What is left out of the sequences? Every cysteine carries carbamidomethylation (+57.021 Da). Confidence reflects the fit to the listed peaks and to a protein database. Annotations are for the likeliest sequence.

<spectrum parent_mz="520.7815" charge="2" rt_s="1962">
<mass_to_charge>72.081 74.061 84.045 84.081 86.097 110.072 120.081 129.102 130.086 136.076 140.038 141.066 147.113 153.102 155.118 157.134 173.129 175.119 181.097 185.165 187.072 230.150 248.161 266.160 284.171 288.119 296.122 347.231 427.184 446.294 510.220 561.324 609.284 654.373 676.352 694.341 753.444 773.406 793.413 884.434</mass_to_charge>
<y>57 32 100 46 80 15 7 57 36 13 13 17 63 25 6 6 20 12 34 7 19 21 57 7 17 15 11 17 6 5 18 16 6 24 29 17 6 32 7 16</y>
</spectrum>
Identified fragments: 72.081 V immonium, 74.061 T immonium, 84.081 K-NH3 immonium, 86.097 L/I immonium, 110.072 H immonium, 129.102 y1-H2O, 130.086 y1-NH3, 147.113 y1, 187.072 b2, 266.160 y2-H2O, 284.171 y2, 288.119 b3, 654.373 y5, 753.444 y6
Proposed sequence: ADTVALWHK (0.99)
Modified residues: none
Chemical formula: C48H73N13O13
Error: +3.2 ppm
Measured neutral mass: 1039.548 Da
Residues whose order the peaks leave open: A1-D2, A5-W7

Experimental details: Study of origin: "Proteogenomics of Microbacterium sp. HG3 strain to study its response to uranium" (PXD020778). Origin (species): Microbacterium sp. For digestion, trypsin was used. The mass spectrometer used for acquisition was Q Exactive HF.